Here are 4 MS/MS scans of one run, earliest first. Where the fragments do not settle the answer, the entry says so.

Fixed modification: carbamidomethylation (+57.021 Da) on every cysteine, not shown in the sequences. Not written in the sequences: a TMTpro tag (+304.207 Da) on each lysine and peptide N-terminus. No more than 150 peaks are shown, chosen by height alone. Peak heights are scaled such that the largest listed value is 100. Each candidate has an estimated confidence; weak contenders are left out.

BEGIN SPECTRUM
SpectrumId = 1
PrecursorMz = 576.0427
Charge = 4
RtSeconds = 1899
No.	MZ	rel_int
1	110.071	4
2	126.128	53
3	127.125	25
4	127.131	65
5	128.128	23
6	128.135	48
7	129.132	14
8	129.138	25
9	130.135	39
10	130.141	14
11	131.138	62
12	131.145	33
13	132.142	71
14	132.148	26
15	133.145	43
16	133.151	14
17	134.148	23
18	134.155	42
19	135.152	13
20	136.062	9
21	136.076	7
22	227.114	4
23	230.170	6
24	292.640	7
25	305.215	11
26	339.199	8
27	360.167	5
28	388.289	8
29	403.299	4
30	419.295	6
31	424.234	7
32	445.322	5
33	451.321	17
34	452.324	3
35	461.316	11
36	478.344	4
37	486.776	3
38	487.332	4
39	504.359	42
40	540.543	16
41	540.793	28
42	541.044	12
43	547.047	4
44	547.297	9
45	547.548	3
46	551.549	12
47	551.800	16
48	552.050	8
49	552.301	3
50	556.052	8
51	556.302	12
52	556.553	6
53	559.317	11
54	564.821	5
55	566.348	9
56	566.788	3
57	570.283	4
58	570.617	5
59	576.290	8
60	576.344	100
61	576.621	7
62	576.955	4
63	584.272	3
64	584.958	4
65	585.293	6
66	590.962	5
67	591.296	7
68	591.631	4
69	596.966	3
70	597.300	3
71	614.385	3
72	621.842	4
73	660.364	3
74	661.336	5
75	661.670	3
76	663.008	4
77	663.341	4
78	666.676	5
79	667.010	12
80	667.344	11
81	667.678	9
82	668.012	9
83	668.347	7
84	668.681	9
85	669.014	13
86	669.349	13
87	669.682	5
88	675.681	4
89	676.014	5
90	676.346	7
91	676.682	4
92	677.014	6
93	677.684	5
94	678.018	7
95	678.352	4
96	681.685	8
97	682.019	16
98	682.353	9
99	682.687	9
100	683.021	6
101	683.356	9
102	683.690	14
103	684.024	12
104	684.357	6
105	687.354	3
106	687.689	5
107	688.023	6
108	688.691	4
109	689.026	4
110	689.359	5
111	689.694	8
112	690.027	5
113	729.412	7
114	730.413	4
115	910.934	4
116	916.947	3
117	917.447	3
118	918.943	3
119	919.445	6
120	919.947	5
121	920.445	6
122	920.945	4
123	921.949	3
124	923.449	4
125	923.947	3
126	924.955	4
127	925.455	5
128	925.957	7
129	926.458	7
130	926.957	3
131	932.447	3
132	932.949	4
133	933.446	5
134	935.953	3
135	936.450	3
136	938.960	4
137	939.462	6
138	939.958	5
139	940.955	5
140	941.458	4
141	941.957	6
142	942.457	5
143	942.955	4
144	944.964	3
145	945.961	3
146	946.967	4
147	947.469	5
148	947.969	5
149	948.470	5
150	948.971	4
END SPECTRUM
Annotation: y1 +K 451.321; y2 +D 566.348; y3 +Y 729.412; y5++ +SR 486.776; y7++ +GV 564.821; y8++ +N 621.842; b3++ +TRD 339.199; y7-NH3++ 556.302; b3-NH3 660.364; b5-H3PO4++ 424.234; b8-H3PO4++ 566.788; precursor-H3PO4++++ 551.549; immonium Y 136.076; whole tag 305.215; reporter ion 126.128; reporter ion 127.125; reporter ion 127.131; reporter ion 128.128; reporter ion 128.135; reporter ion 129.132; reporter ion 129.138; reporter ion 130.135; reporter ion 130.141; reporter ion 131.138; reporter ion 131.145; reporter ion 132.142; reporter ion 132.148; reporter ion 133.145; reporter ion 133.151; reporter ion 134.148; reporter ion 134.155; reporter ion 135.152; y1 iso1 452.324; precursor-H3PO4++++ iso1 551.800; precursor-H3PO4++++ iso2 552.050; precursor-H3PO4++++ iso3 552.301; y3 iso1 730.413
Suggested sequence: TRDTS(+79.97)NNGVSRYDK - 0.70; else TRDT(+79.97)SNNGVSRYDK - 0.30
These differ only in where the modification sits.
Source protein: Uncharacterized protein (PF3D7_1207000, Q8I5X5)
Location: 617-630
Precursor neutral mass: 2300.142 Da

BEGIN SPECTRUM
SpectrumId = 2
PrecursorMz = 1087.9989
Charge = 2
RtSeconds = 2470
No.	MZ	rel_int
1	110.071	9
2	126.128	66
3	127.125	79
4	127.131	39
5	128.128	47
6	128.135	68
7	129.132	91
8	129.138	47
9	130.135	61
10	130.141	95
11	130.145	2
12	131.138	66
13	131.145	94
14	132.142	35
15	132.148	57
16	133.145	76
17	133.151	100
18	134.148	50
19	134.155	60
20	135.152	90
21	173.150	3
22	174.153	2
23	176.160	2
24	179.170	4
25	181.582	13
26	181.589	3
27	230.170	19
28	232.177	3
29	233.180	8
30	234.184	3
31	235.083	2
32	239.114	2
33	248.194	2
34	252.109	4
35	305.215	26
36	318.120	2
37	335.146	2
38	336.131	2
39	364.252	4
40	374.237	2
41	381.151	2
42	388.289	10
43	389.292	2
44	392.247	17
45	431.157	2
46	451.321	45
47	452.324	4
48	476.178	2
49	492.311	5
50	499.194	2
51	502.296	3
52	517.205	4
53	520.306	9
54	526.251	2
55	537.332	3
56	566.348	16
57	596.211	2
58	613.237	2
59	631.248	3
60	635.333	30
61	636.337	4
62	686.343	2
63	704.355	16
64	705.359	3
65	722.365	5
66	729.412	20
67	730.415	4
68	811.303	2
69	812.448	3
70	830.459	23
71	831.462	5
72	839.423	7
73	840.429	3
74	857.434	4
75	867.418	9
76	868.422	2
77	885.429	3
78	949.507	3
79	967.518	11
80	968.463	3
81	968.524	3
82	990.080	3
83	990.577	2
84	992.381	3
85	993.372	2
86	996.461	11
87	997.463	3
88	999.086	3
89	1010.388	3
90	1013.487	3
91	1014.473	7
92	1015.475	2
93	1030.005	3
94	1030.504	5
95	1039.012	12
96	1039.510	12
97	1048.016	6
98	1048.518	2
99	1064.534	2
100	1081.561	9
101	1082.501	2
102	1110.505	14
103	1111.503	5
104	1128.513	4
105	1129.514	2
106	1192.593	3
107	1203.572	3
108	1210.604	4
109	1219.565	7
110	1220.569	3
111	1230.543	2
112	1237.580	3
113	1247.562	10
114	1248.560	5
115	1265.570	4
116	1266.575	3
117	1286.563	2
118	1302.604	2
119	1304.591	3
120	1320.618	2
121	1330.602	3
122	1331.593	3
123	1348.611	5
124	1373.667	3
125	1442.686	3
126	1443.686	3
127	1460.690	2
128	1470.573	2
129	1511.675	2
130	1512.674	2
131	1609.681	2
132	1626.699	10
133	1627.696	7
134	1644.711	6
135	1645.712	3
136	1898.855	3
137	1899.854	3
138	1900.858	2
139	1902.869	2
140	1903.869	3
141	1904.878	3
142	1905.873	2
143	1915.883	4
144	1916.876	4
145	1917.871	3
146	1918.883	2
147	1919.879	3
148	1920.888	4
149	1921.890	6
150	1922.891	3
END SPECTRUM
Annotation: y1 +K 451.321; y2 +D 566.348; y3 +Y 729.412; y4 +T 830.459; y5 +H 967.518; y6 +N 1081.561; y7 +E 1210.604; y8 +Y 1373.667; b1 +S 392.247; b2 +Q 520.306; b3 +D 635.333; y4-H2O 812.448; y5-H2O 949.507; y6-NH3 1064.534; y7-H2O 1192.593; y9-H3PO4 1442.686; b2-H2O 502.296; b4-H3PO4 704.355; b5-H3PO4 867.418; b6-H3PO4 996.461; b7-H3PO4 1110.505; b8-H3PO4 1247.562; b9-H3PO4 1348.611; b10-H3PO4 1511.675; b11-H3PO4 1626.699; a1 364.252; a2 492.311; precursor-H3PO4++ 1039.012; internal HT 239.114; internal NH 252.109; internal ENH 381.151; internal HTYD 517.205; immonium H 110.071; whole tag 305.215; reporter ion 126.128; reporter ion 127.125; reporter ion 127.131; reporter ion 128.128; reporter ion 128.135; reporter ion 129.132; reporter ion 129.138; reporter ion 130.135; reporter ion 130.141; reporter ion 130.145; reporter ion 131.138; reporter ion 131.145; reporter ion 132.142; reporter ion 132.148; reporter ion 133.145; reporter ion 133.151; reporter ion 134.148; reporter ion 134.155; reporter ion 135.152; y1 iso1 452.324; b3 iso1 636.337; b4-H3PO4 iso1 705.359; y3 iso1 730.415; y4 iso1 831.462; b5-H3PO4 iso1 868.422; y5 iso1 968.524; b6-H3PO4 iso1 997.463; precursor-H3PO4++ iso1 1039.510; b7-H3PO4 iso1 1111.503; b8-H3PO4 iso1 1248.560; y9-H3PO4 iso1 1443.686; b10-H3PO4 iso1 1512.674; b11-H3PO4 iso1 1627.696
Suggested sequence: SQDS(+79.97)YENHTYDK - 0.99
Mods: phosphorylation on S4
Source protein: Regulator of chromosome condensation, putative (PF3D7_0711500, C0H4M6)
Location: 175-186
Precursor neutral mass: 2173.983 Da

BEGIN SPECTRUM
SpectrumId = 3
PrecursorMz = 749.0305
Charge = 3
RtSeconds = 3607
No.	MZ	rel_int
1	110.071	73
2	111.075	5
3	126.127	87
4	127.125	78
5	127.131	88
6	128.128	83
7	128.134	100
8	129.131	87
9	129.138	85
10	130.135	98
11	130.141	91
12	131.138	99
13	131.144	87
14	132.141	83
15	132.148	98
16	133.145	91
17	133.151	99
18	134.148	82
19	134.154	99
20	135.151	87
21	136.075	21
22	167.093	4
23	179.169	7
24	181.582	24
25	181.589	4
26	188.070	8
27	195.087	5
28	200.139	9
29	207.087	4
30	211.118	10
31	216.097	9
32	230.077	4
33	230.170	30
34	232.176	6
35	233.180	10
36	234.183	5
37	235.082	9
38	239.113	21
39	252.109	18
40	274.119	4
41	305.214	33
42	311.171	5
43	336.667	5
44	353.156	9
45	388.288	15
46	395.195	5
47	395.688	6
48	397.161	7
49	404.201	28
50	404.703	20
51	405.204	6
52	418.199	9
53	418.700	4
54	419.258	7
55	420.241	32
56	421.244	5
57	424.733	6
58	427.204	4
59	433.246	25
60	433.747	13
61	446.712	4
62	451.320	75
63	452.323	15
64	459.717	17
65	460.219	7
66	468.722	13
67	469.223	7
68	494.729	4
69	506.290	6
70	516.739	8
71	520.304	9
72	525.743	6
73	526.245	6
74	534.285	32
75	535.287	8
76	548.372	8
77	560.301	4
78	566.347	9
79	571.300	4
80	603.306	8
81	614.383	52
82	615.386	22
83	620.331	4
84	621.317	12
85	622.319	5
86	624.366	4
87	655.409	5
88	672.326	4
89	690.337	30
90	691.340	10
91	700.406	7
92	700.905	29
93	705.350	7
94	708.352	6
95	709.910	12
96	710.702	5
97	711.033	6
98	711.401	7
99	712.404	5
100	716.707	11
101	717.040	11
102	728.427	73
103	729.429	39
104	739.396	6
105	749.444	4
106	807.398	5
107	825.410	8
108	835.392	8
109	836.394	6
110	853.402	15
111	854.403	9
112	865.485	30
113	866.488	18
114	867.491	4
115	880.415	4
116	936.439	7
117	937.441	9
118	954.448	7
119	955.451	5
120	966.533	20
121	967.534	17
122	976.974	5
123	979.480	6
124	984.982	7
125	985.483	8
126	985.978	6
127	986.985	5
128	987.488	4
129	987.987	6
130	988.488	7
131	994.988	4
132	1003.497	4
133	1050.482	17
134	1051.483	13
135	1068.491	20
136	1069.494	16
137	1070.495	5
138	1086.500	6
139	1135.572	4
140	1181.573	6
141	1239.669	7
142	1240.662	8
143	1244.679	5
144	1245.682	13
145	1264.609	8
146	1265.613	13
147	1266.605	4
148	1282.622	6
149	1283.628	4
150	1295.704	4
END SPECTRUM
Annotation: y1 +K 451.320; y2 +Y 614.383; y3 +N 728.427; y4 +H 865.485; y4++ 433.246; y5 +T 966.533; b1 +D 420.241; b2 +N 534.285; b3 +S 621.317; y3-NH3 711.401; y4-NH3++ 424.733; b3-H2O 603.306; b4-H3PO4 690.337; b5-H3PO4 853.402; b6-H3PO4 954.448; b7-H3PO4 1068.491; b8-H3PO4 1181.573; b9-H3PO4 1282.622; a2 506.290; internal TH-CO 211.118; internal TN 216.097; internal TH 239.113; internal HN 252.109; internal THN 353.156; immonium H 110.071; immonium Y 136.075; whole tag 305.214; reporter ion 126.127; reporter ion 127.125; reporter ion 127.131; reporter ion 128.128; reporter ion 128.134; reporter ion 129.131; reporter ion 129.138; reporter ion 130.135; reporter ion 130.141; reporter ion 131.138; reporter ion 131.144; reporter ion 132.141; reporter ion 132.148; reporter ion 133.145; reporter ion 133.151; reporter ion 134.148; reporter ion 134.154; reporter ion 135.151; immonium H iso1 111.075; b1 iso1 421.244; y4++ iso1 433.747; y1 iso1 452.323; b2 iso1 535.287; y2 iso1 615.386; b3 iso1 622.319; b4-H3PO4 iso1 691.340; y3-NH3 iso1 712.404; y3 iso1 729.429; b5-H3PO4 iso1 854.403; y4 iso1 866.488; y4 iso2 867.491; b6-H3PO4 iso1 955.451; y5 iso1 967.534; b7-H3PO4 iso1 1069.494; b7-H3PO4 iso2 1070.495; b9-H3PO4 iso1 1283.628
Suggested sequence: DNSS(+79.97)YTNITHNYK - 0.50; else DNSSYT(+79.97)NITHNYK - 0.45
These differ only in where the modification sits.
Source protein: Phosphoenolpyruvate carboxylase (PF3D7_1426700, Q8ILJ7)
Location: 966-978
Precursor neutral mass: 2244.070 Da

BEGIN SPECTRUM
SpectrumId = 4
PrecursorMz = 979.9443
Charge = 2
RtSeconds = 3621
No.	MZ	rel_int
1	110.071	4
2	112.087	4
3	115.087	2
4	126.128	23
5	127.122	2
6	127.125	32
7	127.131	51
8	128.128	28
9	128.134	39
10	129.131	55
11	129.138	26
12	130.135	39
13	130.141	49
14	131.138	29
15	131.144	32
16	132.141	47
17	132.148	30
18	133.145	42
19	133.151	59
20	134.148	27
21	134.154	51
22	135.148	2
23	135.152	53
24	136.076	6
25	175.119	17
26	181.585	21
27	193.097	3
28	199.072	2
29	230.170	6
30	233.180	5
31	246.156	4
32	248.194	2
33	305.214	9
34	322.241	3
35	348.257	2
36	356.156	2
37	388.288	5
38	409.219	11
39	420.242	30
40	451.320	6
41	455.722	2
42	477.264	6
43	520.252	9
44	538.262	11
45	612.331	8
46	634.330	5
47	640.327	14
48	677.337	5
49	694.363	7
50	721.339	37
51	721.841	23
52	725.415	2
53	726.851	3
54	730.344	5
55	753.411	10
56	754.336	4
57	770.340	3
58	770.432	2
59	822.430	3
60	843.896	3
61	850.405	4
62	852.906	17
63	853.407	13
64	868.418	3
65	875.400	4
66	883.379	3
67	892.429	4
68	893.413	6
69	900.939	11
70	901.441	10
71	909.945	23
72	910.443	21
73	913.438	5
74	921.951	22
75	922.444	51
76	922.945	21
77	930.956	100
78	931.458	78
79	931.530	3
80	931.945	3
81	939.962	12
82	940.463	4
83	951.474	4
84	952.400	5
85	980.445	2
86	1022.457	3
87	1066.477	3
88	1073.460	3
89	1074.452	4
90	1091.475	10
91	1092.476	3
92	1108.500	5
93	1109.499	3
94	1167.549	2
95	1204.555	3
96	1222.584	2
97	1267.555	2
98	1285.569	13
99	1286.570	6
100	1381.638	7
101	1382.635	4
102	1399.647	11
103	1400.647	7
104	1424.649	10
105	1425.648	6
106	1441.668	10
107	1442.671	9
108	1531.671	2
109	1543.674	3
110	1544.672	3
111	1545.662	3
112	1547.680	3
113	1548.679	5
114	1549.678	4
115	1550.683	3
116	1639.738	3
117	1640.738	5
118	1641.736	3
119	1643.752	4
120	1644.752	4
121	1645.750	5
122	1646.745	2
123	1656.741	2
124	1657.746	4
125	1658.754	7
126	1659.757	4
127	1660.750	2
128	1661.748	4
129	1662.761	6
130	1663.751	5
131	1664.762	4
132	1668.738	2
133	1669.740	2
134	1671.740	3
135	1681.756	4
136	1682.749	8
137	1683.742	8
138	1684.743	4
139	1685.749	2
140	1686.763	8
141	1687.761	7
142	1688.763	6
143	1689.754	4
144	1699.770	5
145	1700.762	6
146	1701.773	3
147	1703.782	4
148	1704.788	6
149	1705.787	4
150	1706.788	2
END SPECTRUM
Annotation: y1 +R 175.119; y2 +A 246.156; y3 +Y 409.219; y4 +E 538.262; y5 +R 694.363; y7++ +SE 455.722; b1 +D 420.242; b2 +G 477.264; b3 +Y 640.327; b4 +L 753.411; y4-H2O 520.252; y5-NH3 677.337; y7-H2O 892.429; y7-NH3 893.413; y8-NH3 1022.457; y9-H3PO4 1108.500; y12-H3PO4 1441.668; y12-H3PO4++ 721.339; b5-H3PO4 822.430; b6-H3PO4 951.474; b8-H3PO4 1167.549; b10-H3PO4++ 726.851; b12-H3PO4++ 843.896; a3 612.331; a4 725.415; precursor-H3PO4++ 930.956; immonium R-NH3 112.087; immonium Y 136.076; whole tag 305.214; reporter ion 126.128; reporter ion 127.122; reporter ion 127.125; reporter ion 127.131; reporter ion 128.128; reporter ion 128.134; reporter ion 129.131; reporter ion 129.138; reporter ion 130.135; reporter ion 130.141; reporter ion 131.138; reporter ion 131.144; reporter ion 132.141; reporter ion 132.148; reporter ion 133.145; reporter ion 133.151; reporter ion 134.148; reporter ion 134.154; reporter ion 135.148; reporter ion 135.152; y12-H3PO4++ iso1 721.841; precursor-H3PO4++ iso1 931.458; y9-H3PO4 iso1 1109.499; y12-H3PO4 iso1 1442.671
Suggested sequence: DGYLS(+79.97)ESEREYAR - 0.98
Mods: phosphorylation on S5
Source protein: Rhoptry neck protein 2 (PF3D7_1452000, Q8IKV6)
Location: 823-835
Precursor neutral mass: 1957.874 Da

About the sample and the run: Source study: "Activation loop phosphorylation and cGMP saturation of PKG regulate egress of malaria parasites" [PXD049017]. In terms of species, the sample is from Plasmodium falciparum 3D7. The study examines how stimulation loop phosphorylation (T695) and cGMP binding regulate the Plasmodium falciparum cGMP-dependent protein kinase PKG during egress. Schizonts from a PKG-GFP control line and rapamycin-treated T695A and T695E mutant lines were synchronised with compound 2, released for 15 minutes, and profiled by TMTpro 18-plex phosphoproteomics. All conditions are mixed in each run. Saponin-lysed schizonts, urea extraction, LysC/trypsin digestion, TMTpro 18-plex labelling, SMOAC (TiO2 and Fe-NTA) phosphopeptide enrichment, high-pH reversed-phase fractionation; nanoLC on 50 cm EASY-Spray column, Orbitrap DDA with HCD MS2 and SPS MS3. The sample: strain: 3D7; material: schizonts; treatment: compound 2 for 2 h then washout for 15 min; extract: phosphopeptides (SMOAC TiO2 and Fe-NTA), high pH reversed-phase fraction; tmt mix: PKG-GFP control, pkg T695A and pkg T695E lines (rapamycin treated), 3 biological x 2 technical replicates; fraction: 4. Protease for the digest: trypsin. The peptide ions were fragmented by HCD; the mass spectrometer was Orbitrap Eclipse.